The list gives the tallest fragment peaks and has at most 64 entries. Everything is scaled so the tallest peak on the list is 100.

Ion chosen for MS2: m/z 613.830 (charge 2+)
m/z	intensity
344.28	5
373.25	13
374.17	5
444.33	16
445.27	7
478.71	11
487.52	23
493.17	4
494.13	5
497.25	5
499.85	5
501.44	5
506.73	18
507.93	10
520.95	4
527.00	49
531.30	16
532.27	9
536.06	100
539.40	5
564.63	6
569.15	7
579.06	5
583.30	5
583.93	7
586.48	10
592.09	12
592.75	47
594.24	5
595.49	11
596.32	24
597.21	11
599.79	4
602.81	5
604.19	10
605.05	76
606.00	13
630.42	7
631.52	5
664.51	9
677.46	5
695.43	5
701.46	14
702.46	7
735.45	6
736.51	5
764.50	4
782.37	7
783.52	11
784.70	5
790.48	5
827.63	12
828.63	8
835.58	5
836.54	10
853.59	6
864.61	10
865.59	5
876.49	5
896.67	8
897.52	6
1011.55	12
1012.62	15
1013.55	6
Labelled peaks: none
Sequences that fit: unassigned
Observed mass: 1225.645 Da

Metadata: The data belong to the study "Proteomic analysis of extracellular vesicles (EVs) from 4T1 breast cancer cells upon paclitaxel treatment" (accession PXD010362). Species of origin: Mus musculus. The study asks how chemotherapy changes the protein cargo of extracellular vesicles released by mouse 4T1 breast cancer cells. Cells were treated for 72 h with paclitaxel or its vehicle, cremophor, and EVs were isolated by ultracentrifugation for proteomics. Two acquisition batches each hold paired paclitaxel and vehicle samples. Conditions of this sample: strain: 4T1; material: extracellular vesicles; treatment: vehicle (cremophor); time: 72 h; medium: EV-depleted medium with 5% FBS. MS/MS acquired on LTQ Orbitrap Elite. MS2 resolution: low (0.5 m/z tolerance).